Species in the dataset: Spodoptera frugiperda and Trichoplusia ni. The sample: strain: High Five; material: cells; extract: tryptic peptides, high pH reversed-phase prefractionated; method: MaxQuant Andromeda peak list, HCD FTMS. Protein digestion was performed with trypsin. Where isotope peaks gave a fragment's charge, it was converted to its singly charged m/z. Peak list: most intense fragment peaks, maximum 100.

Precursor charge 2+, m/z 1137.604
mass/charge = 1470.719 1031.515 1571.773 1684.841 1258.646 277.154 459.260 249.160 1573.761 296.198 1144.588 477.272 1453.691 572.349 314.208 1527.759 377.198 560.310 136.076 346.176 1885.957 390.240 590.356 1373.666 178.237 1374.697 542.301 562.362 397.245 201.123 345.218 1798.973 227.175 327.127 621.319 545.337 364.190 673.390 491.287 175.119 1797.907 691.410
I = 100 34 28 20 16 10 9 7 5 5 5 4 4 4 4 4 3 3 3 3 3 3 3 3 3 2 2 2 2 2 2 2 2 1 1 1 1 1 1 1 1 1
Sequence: YLLSLLTPDNLPANQMLAMR, probability 99%
Elemental formula: C101H168N26O29S2
Calculated mass: 2273.1912 Da
Matched intensity: 87%
Backbone bonds with an ion: 13 of 19
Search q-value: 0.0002
Protein match: Phospholipase A-2-activating protein (LOC113502317, A0A7E5WG13)
Location: 615-634
Observed mass: 2273.193 Da
Peak annotations: 1470.719 y13, 1031.515 y9, 1571.773 y14, 1684.841 y15, 1258.646 y11, 277.154 b2, 459.260 b4-H2O, 249.160 a2, 296.198 LLS-H2O internal, 1144.588 y10, 477.272 b4, 1453.691 y13-NH3, 572.349 b5-H2O, 314.208 LLS internal, 377.198 y3, 136.076 imm(Y), 390.240 b3, 590.356 b5, 1373.666 y12, 562.362 a5, 201.123 LS internal, 227.175 LL internal, 621.319 y5, 175.119 y1